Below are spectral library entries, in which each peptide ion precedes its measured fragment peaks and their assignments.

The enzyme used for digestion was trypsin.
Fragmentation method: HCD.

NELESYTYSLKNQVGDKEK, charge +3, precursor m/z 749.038
120.081=39
129.102=89 <y1-H2O>
130.087=15 <y1-NH3>
136.075=54 <imm(Y)>
143.118=14
147.113=35 <y1>
157.134=10
159.092=9
171.077=13
171.113=14
173.128=18 <internal-SL-CO>
175.119=23
181.061=11
185.057=11
185.092=5
185.129=5
185.166=15
187.071=5
187.109=12
187.145=9
197.130=13
199.071=26 <internal-ES-H2O>
199.180=30
200.140=9
201.123=20 <internal-SL>
213.087=22
213.161=11
215.139=19 <internal-EL-CO>
216.097=72 <a2>
217.082=6 <internal-ES>
226.082=36 <b2-H2O>
227.177=12
229.118=8
240.135=10
242.152=11
242.186=16 <internal-LK>
243.135=14 <internal-EL>
244.092=100 <b2>
244.167=13
245.099=9
258.144=7 <y2-H2O>
274.189=10
284.162=6
298.142=9
303.376=9
312.156=11
340.151=10 <b3-NH3>
341.256=14
352.154=6
357.176=38 <b3>
404.250=17 <y3>
576.300=29 <y5>
579.317=10
623.350=10 <y11^2>
641.024=12
653.332=12
668.663=9
674.658=34
675.367=11 <y6>
704.881=17 <y12^2>
731.371=11
737.373=10
737.692=9
746.399=5 <y13-H2O^2>
755.403=34 <y13^2>
766.390=10
798.375=17
816.911=15
836.932=30 <y14^2>
842.436=6
848.900=26
871.446=9 <y15-H2O^2>
871.946=15 <y15-H2O^2 iso1>
872.434=12
873.447=13
880.445=81 <y15^2>
900.457=12
905.440=22
910.443=12
917.475=27 <y8>
930.962=9
935.961=31 <y16-H2O^2>
944.967=92 <y16^2>
950.476=5
962.959=25
970.493=6
979.482=37
991.497=5
992.498=14 <y17-H2O^2>
1001.510=100 <y17^2>
1011.060=10
1011.483=38
1023.510=11
1045.569=16 <y9>
1066.525=5
1067.498=8
1071.025=18
1157.625=29
1245.671=18 <y11>
1408.770=11
Est. probability: 99%

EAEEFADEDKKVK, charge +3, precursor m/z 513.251
120.081=61 <imm(F)>
126.922=11
129.102=94 <y1-H2O>
130.050=7
130.086=23 <y1-NH3>
136.075=7
143.117=8
147.113=48 <y1>
155.081=100
173.092=33 <a2>
175.119=4
183.076=61 <b2-H2O>
187.071=4 <internal-AD>
191.117=15 <internal-FA-CO>
199.180=38
201.086=8 <b2>
213.086=5
215.139=4
219.112=7 <internal-FA>
227.175=4
228.170=5 <y2-H2O>
241.081=42 <internal-EE-H2O>
243.133=5
244.135=5
245.077=5 <internal-DE>
246.181=17 <y2>
249.123=14
251.689=4 <y4^2>
259.092=31 <internal-EE>
284.125=6
285.034=4
309.202=5 <y5^2>
312.118=19 <b3-H2O>
342.144=4
364.718=7 <y6-H2O^2>
374.275=7 <y3>
388.149=7
391.737=4
399.722=6
406.708=6
422.231=7 <y7-H2O^2>
431.237=42 <y7^2>
441.164=15 <b4-H2O>
457.749=21 <y8-H2O^2>
466.685=5
466.755=97 <y8^2>
499.331=4
502.370=21 <y4>
531.282=20 <y9-H2O^2>
540.290=98 <y9^2>
586.793=7
595.806=50 <y10-H2O^2>
604.808=43 <y10^2>
617.395=7 <y5>
635.373=7
642.312=5
651.321=33
660.326=53 <y11-H2O^2>
667.429=6
668.428=26
669.327=32 <y11^2>
678.325=7
715.356=5
728.421=4 <y6-H2O>
746.435=20 <y6>
768.394=6
782.471=7
786.395=6
791.412=5
798.432=47
812.412=6
843.445=4
855.401=6
861.456=27 <y7>
932.508=35 <y8>
933.488=13
1079.569=5 <y9>
Est. probability: 99%

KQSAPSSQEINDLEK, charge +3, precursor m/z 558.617
120.081=35 <b2-H2O^2>
122.081=13
129.102=100 <y1-H2O>
130.086=37 <y1-NH3>
131.081=7
131.118=7
136.076=35
147.113=65 <y1>
157.096=6
157.133=7
159.076=7
171.149=23
173.128=6
174.055=7
175.119=28
183.112=5
185.092=6
185.127=6
185.164=99
187.107=7
197.128=11
198.956=6
199.144=15
199.180=27
200.139=13
201.087=6
201.123=32
207.113=65
211.107=15
213.087=7
213.160=100
215.139=6
216.098=6
217.080=5
218.150=20
227.174=18
228.134=7
229.118=47
235.107=14
242.149=18
245.076=12
245.185=13
248.159=12
258.145=6 <y2-H2O>
259.093=6
262.152=6
289.187=26
303.405=34
314.170=67
326.242=15
328.186=14
362.083=7
389.238=5 <y3>
399.260=17
415.228=21 <b4>
427.255=7
441.760=15
443.732=5
447.221=15
452.241=15
459.261=7
479.220=74
493.785=6
504.269=10 <y4>
549.298=27
598.313=6
599.315=20 <b6>
618.306=27 <y5>
625.316=6
632.338=17
662.334=56
674.345=5
714.393=14
715.355=5
731.394=27 <y6>
759.430=6
772.386=15
773.368=33 <y14^2>
774.360=7
788.421=16
790.392=66
827.428=39
860.427=30 <y7>
874.427=5
881.436=41
885.465=7
887.486=13
888.479=14
889.468=7
890.428=6
893.433=7
898.454=25
903.476=100
941.499=18
957.425=14
969.498=39
971.466=6 <y8-NH3>
987.511=12
988.492=7 <y8>
1016.557=15
Est. probability: 99%